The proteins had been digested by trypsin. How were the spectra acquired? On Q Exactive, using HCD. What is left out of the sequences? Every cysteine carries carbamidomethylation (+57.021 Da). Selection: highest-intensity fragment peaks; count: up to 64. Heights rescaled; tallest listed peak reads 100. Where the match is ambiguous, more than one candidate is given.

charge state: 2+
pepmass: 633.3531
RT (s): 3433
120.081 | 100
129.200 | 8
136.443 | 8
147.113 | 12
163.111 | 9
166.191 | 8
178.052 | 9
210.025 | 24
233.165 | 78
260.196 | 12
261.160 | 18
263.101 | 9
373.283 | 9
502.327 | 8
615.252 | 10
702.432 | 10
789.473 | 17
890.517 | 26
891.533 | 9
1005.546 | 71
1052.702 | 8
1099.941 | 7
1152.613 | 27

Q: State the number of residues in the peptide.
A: Residues: 11.

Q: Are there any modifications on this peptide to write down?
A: No, there is none to report.

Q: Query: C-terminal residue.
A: Lysine, K.

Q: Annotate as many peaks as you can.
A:
ion	m/z
immonium F	120.081
a2	233.165
y9	1005.546
y10	1152.613
y8	890.517
b2	261.160
y7	789.473
y2	260.196
y1	147.113
y6	702.432
y3	373.283
int(FD)	263.101
y4	502.327

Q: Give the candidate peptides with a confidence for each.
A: LFDTSSLELLK
Confidence: very high, 99%